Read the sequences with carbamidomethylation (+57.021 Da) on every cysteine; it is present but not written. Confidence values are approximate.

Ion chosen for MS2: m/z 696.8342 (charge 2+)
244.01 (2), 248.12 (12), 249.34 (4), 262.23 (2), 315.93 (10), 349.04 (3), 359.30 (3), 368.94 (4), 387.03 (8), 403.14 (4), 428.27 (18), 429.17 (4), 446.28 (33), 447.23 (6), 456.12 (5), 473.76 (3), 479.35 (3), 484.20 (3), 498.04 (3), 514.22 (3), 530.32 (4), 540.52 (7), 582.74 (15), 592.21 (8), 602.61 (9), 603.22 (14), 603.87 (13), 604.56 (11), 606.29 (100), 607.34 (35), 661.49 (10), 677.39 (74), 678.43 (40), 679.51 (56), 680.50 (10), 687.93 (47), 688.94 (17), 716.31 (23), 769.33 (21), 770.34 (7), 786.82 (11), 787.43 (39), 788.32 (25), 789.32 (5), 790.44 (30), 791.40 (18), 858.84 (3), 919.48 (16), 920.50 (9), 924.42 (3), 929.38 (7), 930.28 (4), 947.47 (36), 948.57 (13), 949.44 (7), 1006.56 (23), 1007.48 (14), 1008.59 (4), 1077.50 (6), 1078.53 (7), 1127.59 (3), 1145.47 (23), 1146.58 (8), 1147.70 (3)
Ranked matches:
#1 ADEASELACPTPK(+4.03) (99%)
Chemical formula: C57H89[2H]4N15O23S
Bonds covered: 10 of 12
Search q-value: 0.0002
Source protein: Fatty acid synthase (FASN, P49327)
Species: Homo sapiens
Observed mass: 1391.654 Da
Order not shown by the fragments: P10-T11, P12-K13
Peaks accounted for:
244.01 2 ?
248.12 12 y2
249.34 4 ?
262.23 2 ?
315.93 10 ?
349.04 3 ?
359.30 3 ?
368.94 4 ?
387.03 8 b4
403.14 4 ?
428.27 18 y4-H2O
429.17 4 ?
446.28 33 y4
447.23 6 y4 isotope
456.12 5 b5-H2O
473.76 3 ?
479.35 3 ?
484.20 3 ?
498.04 3 ?
514.22 3 ?
530.32 4 y10-H2O^2+
540.52 7 ?
582.74 15 ?
592.21 8 ?
602.61 9 ?
603.22 14 b6
603.87 13 y11^2+
604.56 11 ?
606.29 100 y5
607.34 35 y5 isotope
661.49 10 y12^2+
677.39 74 y6
678.43 40 y6 isotope
679.51 56 ?
680.50 10 ?
687.93 47 precursor-H2O^2+
688.94 17 ?
716.31 23 b7
769.33 21 b8-H2O
770.34 7 ?
786.82 11 ?
787.43 39 b8
788.32 25 b8 isotope
789.32 5 ?
790.44 30 y7
791.40 18 y7 isotope
858.84 3 ?
919.48 16 y8
920.50 9 y8 isotope
924.42 3 ?
929.38 7 b9-H2O
930.28 4 b9-H2O isotope
947.47 36 b9
948.57 13 b9 isotope
949.44 7 ?
1006.56 23 y9
1007.48 14 y9 isotope
1008.59 4 ?
1077.50 6 y10
1078.53 7 ?
1127.59 3 b11-H2O
1145.47 23 b11
1146.58 8 b11 isotope
1147.70 3 ?

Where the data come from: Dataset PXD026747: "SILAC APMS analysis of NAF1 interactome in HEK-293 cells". The sample under study is from Homo sapiens. Sample conditions: strain: Flp-In T-REx 293; material: cells; time: 3 h induction. Proteins were subjected to digestion with trypsin. Data acquired on LTQ Orbitrap Elite. Expect fragment mass errors of up to 0.5 m/z.